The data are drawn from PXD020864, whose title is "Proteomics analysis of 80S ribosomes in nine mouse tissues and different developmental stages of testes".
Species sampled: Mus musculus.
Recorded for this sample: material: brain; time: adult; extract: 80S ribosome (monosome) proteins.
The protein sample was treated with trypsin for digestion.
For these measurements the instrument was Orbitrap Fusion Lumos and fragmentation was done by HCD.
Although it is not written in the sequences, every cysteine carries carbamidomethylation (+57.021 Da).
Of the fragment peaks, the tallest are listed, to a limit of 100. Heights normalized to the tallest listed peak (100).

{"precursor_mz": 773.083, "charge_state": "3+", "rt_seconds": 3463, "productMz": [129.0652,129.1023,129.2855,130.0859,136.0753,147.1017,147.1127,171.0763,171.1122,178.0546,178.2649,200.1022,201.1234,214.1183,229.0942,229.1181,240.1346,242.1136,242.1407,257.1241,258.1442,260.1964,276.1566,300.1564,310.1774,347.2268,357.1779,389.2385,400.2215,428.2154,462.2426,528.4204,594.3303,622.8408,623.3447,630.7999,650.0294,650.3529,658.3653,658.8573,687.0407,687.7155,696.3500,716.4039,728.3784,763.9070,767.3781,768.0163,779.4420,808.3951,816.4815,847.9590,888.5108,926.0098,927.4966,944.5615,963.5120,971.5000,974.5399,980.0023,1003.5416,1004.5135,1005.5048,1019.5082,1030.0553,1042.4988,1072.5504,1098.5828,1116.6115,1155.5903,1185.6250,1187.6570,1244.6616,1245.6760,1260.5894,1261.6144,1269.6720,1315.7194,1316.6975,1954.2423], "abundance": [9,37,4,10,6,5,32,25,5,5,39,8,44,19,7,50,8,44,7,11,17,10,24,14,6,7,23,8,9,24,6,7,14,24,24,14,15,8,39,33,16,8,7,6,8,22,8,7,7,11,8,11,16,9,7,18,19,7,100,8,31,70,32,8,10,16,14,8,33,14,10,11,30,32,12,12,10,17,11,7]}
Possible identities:
1) [+42.0106]-AGAQPGVHALQLKPVCVSDSLK (almost certain, 99%)
Modifications: acetylation on the N-terminus
Elemental formula: C101H169N29O31S
Monoisotopic mass: 2316.2260 Da
Explained intensity: 37%
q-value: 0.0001
Protein match: 1-phosphatidylinositol 4,5-bisphosphate phosphodiesterase beta-1 (Plcb1, Q9Z1B3)
Protein's organism: Mus musculus
Order not shown by the fragments: A1-G2, G6-V7, A9-Q11, P14-V15, C16-D19
Fragment assignments: y1-18 (129.10); y1-17 (130.09); y1 (147.11); b2 (171.08); a3 (214.12); b3 (242.11); GAQ internal (257.12); y2 (260.20); y3 (347.23); PGVHA internal (462.24); y11^2 (623.34); y14^2 (779.44); y7 (808.40); y15^2 (847.96); y16-18^2 (888.51); y17^2 (926.01); y18^2 (974.54); y9 (1004.51); y19-17^2 (1030.06); b11 (1072.55); b12 (1185.63); y11 (1245.68)